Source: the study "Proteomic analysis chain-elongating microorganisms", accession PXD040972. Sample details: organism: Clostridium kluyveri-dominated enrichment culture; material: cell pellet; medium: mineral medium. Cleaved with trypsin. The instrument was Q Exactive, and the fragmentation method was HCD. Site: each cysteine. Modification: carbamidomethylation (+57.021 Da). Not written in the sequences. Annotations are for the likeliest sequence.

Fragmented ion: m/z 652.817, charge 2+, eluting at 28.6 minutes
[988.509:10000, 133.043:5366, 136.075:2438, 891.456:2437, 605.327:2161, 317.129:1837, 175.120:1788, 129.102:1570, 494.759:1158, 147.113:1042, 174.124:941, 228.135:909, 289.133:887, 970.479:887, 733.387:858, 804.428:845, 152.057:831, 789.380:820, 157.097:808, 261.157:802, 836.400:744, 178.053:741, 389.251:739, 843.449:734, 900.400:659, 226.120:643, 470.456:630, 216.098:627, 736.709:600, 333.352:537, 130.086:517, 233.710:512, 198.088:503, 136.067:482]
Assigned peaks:
129.102	a2
133.043	imm. C(cam)
157.097	b2
175.120	y1
198.088	int(QS-H2O)
216.098	int(QS)
289.133	a3
317.129	b3
389.251	y3
494.759	y9++
605.327	y5
733.387	y6
804.428	y7
891.456	y8
988.509	y9
Peptide call: VGCPSAQSETLR
Posterior probability: 0.99
Modifications: only the fixed ones; Chemical formula: C52H89N17O20S; Calculated mass: 1303.6190 Da; Bond coverage: 8 of 11; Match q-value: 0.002; Residues whose order the peaks leave open: V1-G2, S8-E9, T10-L11